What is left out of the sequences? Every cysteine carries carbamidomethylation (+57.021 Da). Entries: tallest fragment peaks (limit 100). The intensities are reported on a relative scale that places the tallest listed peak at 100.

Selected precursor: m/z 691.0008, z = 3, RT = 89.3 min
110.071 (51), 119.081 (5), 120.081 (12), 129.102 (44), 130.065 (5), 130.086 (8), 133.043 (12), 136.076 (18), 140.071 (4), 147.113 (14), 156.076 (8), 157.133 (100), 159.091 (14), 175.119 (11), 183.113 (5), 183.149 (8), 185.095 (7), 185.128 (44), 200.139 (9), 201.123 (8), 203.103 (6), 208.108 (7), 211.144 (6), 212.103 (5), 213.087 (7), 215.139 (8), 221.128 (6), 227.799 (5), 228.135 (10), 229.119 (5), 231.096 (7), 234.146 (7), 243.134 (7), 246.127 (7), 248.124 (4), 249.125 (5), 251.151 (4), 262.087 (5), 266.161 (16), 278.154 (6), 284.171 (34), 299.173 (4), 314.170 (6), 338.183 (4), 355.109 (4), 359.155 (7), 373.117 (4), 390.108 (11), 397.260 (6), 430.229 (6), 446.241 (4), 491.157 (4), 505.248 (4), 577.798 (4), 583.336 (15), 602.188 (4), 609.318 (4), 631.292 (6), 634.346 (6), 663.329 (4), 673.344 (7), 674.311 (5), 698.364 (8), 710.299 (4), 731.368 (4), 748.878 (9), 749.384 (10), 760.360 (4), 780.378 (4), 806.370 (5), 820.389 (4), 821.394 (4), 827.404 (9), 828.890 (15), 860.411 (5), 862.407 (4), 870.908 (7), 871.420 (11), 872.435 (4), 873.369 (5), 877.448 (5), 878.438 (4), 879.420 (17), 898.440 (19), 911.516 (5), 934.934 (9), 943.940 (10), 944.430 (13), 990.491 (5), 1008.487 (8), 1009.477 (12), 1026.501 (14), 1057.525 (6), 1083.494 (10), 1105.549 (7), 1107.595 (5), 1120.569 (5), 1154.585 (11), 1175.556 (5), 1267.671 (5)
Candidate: ALETCGGDLKQAEDWLHK 99%
Mods: only the fixed ones
Calculated mass: 2069.9840 Da
Mass error: -1.7 ppm
Cleavages seen: 14 of 17
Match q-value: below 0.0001
From protein: Elongation factor Ts, mitochondrial (Tsfm, Q9CZR8)
Protein positions: 66-83
Taxon: Mus musculus
Measured neutral mass: 2069.981 Da
Annotated peaks: a2 157.133, immonium H 110.071, y1-H2O 129.102, b2 185.128, y2 284.171, y7 898.440, y15^2+ 879.420, y2-H2O 266.161, y4 583.336, y14^2+ 828.890, y1 147.113, immonium W 159.091, y8 1026.501, immonium C(cam) 133.043, y8-NH3 1009.477, int(CGGD) 390.108, y9 1154.585, y13^2+ isotope 749.384, y16^2+ 943.940, y6 827.404, y16-H2O^2+ 934.934, y13^2+ 748.878, int(LE-CO) 215.139, int(DL-CO) 201.123, y5 698.364, y1-NH3 130.086, y8-H2O 1008.487, int(ET) 231.096, int(LE) 243.134, y15-NH3^2+ 870.908, int(ET-H2O) 213.087, y3 397.260, int(ET-CO) 203.103, b3 314.170, y10^2+ 634.346, int(TC) 262.087, y10 1267.671, int(DL) 229.119, y8-NH3^2+ 505.248, y9^2+ 577.798, int(LH) 251.151, y14-NH3^2+ 820.389

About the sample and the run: Source species: Mus musculus. Proteolysis was carried out with trypsin. Data were collected with HCD fragmentation on Orbitrap Exploris 480.